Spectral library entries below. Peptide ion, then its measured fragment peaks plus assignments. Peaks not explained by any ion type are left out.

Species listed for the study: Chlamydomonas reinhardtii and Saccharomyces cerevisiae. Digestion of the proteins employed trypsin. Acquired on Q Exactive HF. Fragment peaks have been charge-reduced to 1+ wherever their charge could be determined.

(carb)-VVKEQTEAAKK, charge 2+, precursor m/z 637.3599
102.055 ... 84 = Imm-E
115.087 ... 60 = a1
129.102 ... 999 = y1-H2O
130.087 ... 131 = y1-NH3
143.082 ... 234 = b1
147.113 ... 256 = y1
242.151 ... 60 = b2
275.208 ... 105 = y2
346.244 ... 37 = y3
417.282 ... 36 = y4
647.369 ... 43 = y6
758.391 ... 58 = y7-NH3
775.432 ... 74 = y7
857.444 ... 34 = b7
886.461 ... 87 = y8-H2O
904.478 ... 306 = y8
1032.564 ... 358 = y9
1131.630 ... 191 = y10
Est. probability: 0.85

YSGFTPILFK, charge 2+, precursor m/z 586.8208
84.081 ... 109 = Imm-K-NH3
86.097 ... 821 = Imm-L/I
120.081 ... 274 = Imm-F
129.102 ... 182 = y1-H2O
130.087 ... 72 = y1-NH3
136.076 ... 999 = Imm-Y
147.113 ... 201 = y1
177.102 ... 28 = internal-GF-CO
183.149 ... 81 = internal-PI-CO
199.181 ... 205 = internal-IL-CO
205.097 ... 28 = internal-GF
211.144 ... 100 = internal-PI
221.129 ... 138 = internal-FT-CO
223.108 ... 331 = a2
227.177 ... 63 = internal-IL
233.091 ... 46 = b2-H2O
249.123 ... 56 = internal-FT
251.103 ... 113 = b2
290.114 ... 101 = b3-H2O
294.181 ... 87 = y2
312.191 ... 32 = internal-TPI
324.229 ... 69 = internal-PIL
407.265 ... 122 = y3
617.402 ... 295 = y5
718.449 ... 80 = y6
922.540 ... 130 = y8
1009.574 ... 122 = y9
Est. probability: 0.99